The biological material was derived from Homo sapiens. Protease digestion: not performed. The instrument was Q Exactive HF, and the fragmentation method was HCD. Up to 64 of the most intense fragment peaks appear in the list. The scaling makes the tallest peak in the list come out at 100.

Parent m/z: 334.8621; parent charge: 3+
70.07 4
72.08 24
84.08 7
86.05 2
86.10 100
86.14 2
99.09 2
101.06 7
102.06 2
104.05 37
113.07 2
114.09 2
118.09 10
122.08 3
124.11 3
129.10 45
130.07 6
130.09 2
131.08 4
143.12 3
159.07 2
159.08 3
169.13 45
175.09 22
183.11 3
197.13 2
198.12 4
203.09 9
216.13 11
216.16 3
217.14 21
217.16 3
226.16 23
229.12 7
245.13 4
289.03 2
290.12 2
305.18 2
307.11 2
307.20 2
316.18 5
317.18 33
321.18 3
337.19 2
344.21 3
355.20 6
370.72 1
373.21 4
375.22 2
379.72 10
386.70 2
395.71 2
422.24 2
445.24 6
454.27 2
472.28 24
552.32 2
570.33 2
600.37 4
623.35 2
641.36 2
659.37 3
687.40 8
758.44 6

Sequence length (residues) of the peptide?
Number of residues: 9.

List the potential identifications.
1. LMASKPKEV (99%)

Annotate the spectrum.
70.07 -> immonium P, 72.08 -> immonium V, 84.08 -> immonium K-NH3, 86.10 -> immonium L/I, 102.06 -> immonium E, 104.05 -> immonium M, 118.09 -> y1, 131.08 -> int(AS-CO), 159.08 -> int(AS), 175.09 -> int(MA-CO), 198.12 -> int(SK-H2O), 203.09 -> int(MA), 216.13 -> int(SK), 217.14 -> a2, 226.16 -> int(KP), 229.12 -> y2-H2O, 245.13 -> b2, 290.12 -> int(MAS), 337.19 -> int(PKE-H2O), 344.21 -> y6(2+), 355.20 -> int(PKE), 370.72 -> y7-H2O(2+), 375.22 -> y3, 379.72 -> y7(2+), 445.24 -> y8(2+), 454.27 -> y4-H2O, 472.28 -> y4, 600.37 -> y5, 687.40 -> y6, 758.44 -> y7

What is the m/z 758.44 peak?
m/z 758.44 = y7; the last 7 residues (ASKPKEV), charge 1+.

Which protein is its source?
RecQ-mediated genome instability protein 1 (RMI1, Q9H9A7), residues 497 to 505.